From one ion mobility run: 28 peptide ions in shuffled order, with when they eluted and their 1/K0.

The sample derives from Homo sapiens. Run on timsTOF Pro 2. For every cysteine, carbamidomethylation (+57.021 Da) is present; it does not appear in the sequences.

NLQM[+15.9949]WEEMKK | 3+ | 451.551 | 44.8 min | 0.750
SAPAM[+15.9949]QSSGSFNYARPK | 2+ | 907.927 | 35.5 min | 1.199
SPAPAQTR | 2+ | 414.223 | 38.1 min | 0.804
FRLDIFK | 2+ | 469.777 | 67.1 min | 0.883
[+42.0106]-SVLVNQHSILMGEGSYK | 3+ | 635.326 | 71.1 min | 0.914
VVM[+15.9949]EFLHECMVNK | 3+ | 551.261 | 56.4 min | 0.885
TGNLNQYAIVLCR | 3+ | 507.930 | 68.8 min | 0.822
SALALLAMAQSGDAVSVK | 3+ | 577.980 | 85.4 min | 0.892
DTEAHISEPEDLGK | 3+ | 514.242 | 45.7 min | 0.810
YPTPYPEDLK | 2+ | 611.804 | 57.3 min | 0.952
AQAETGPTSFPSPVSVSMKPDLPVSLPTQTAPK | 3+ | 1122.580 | 87.0 min | 1.133
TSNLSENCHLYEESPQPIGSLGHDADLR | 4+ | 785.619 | 63.8 min | 1.074
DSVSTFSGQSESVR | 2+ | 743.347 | 45.8 min | 1.021
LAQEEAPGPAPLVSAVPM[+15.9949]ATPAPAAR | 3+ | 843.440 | 72.6 min | 1.112
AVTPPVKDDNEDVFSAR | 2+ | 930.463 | 55.0 min | 1.146
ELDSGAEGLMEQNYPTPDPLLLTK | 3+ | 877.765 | 91.9 min | 1.012
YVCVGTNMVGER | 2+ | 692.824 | 53.1 min | 1.001
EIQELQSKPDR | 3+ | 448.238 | 31.1 min | 0.825
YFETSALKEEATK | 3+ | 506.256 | 47.1 min | 0.810
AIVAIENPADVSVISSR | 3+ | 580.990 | 76.1 min | 0.905
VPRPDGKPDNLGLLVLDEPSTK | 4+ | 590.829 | 69.1 min | 0.945
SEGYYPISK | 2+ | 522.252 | 43.3 min | 0.865
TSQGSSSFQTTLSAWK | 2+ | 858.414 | 65.9 min | 1.107
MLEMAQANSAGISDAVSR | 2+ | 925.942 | 63.3 min | 1.152
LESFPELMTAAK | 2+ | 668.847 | 74.3 min | 0.985
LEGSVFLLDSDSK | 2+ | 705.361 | 72.7 min | 0.999
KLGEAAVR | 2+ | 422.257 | 39.2 min | 0.810
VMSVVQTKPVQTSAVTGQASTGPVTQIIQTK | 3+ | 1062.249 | 71.4 min | 1.146